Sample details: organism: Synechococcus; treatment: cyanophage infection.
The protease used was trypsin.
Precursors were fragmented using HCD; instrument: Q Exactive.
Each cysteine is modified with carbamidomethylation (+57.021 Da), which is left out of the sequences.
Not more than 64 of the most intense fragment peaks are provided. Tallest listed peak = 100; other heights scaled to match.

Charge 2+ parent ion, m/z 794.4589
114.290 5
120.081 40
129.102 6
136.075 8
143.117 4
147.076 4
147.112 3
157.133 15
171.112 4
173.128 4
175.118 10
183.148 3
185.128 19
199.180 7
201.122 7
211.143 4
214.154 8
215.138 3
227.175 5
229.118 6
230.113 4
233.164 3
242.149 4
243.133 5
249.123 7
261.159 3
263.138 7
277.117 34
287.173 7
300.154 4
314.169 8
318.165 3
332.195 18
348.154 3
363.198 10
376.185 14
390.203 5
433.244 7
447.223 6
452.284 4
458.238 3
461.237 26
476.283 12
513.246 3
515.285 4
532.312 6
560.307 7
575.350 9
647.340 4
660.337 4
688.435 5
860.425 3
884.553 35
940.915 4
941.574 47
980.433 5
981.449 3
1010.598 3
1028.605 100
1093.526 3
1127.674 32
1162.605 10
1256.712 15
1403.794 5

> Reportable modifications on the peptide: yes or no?
The answer is no.

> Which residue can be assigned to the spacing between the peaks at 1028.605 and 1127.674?
The gap comes to 99.069. The residue that fits is valine (V), residue mass 99.068.

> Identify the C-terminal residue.
Arginine (R).

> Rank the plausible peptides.
ALFEVSGPVLVLSTR
ID confidence: high

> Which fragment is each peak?
1028.605 y10 | 941.574 y9 | 120.081 Imm-F | 884.553 y8 | 277.117 internal FE | 1127.674 y11 | 461.237 b4 | 185.128 b2 | 332.195 b3 | 1256.712 y12 | 157.133 a2 | 376.185 internal FEV | 476.283 y4 | 175.118 y1 | 363.198 y3 | 575.350 y5 | 433.244 a4 | 560.307 b5 | 249.123 internal FE-28 | 201.122 internal LS | 229.118 internal EV | 532.312 a5 | 688.435 y6 | 390.203 internal LFE | 1403.794 y13 | 647.340 b6 | 173.128 internal LS-28 | 261.159 internal LF | 1010.598 y10-18 | 233.164 internal LF-28

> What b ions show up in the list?
b2, b3, b4, b5 and b6.